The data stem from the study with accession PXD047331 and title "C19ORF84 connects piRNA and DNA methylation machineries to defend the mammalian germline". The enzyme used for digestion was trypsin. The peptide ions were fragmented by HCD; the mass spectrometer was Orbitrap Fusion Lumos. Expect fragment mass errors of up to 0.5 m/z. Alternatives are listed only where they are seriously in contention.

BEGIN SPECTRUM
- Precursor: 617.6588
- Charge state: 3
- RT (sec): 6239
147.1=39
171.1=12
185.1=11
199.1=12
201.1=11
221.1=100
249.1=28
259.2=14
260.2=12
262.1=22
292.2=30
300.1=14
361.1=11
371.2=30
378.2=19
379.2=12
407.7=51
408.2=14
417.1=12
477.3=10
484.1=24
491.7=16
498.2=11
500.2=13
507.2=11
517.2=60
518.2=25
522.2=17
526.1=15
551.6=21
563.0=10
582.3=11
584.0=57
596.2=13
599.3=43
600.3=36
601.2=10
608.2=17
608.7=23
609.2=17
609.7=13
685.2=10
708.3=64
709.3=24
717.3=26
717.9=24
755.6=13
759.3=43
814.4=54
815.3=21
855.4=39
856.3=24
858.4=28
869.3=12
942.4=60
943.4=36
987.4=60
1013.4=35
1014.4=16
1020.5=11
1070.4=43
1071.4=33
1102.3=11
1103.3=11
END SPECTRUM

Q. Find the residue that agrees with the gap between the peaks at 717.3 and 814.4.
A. Measured gap 97.1 versus residue mass 97.1: a match to proline (P).

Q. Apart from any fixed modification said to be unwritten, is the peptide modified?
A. Modifications to report: none.

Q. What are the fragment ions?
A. {"262.1": "y2 +SR", "517.2": "y5 +PSA", "259.2": "y5^2", "717.3": "y7 +SL", "814.4": "y8 +P", "407.7": "y8^2", "491.7": "y10^2 +PA", "584.0": "y12^2 +PS", "300.1": "b3 +ADI", "371.2": "b4 +A", "484.1": "b5 +L", "685.2": "b7 +NS", "869.3": "b9 +PS", "500.2": "y5-NH3", "518.2": "y5 isotope", "815.3": "y8 isotope"}

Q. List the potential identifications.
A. ADIALNSPSPAPSLPSASR - 99%